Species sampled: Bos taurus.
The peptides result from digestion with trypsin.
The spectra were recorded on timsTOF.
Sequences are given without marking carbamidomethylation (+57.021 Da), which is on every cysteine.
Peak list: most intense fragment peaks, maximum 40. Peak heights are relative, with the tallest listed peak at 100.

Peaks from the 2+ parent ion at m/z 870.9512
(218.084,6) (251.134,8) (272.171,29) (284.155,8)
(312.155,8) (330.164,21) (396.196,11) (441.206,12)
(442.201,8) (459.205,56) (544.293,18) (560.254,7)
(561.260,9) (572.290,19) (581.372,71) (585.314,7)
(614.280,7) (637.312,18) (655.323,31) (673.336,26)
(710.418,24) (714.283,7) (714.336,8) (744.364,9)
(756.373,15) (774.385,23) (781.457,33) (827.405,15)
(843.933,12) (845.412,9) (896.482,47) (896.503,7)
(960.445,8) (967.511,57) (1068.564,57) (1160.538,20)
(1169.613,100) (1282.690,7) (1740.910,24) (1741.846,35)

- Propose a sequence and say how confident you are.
  1. ELSEITTADAEPLVPR | very high

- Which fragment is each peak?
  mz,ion
272.17,y2
312.16,b3-H2O
330.16,b3
459.21,b4
544.29,a5
572.29,b5
581.37,y5
585.31,y11²⁺
655.32,b6-H2O
673.34,b6
710.42,y6
756.37,b7-H2O
774.39,b7
781.46,y7
827.41,b8-H2O
845.41,b8
896.48,y8
960.45,b9
967.51,y9
1068.56,y10
1160.54,b11
1169.61,y11
1282.69,y12

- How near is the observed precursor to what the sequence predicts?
  m/z (calc) = 870.9543; error = -3.6 ppm.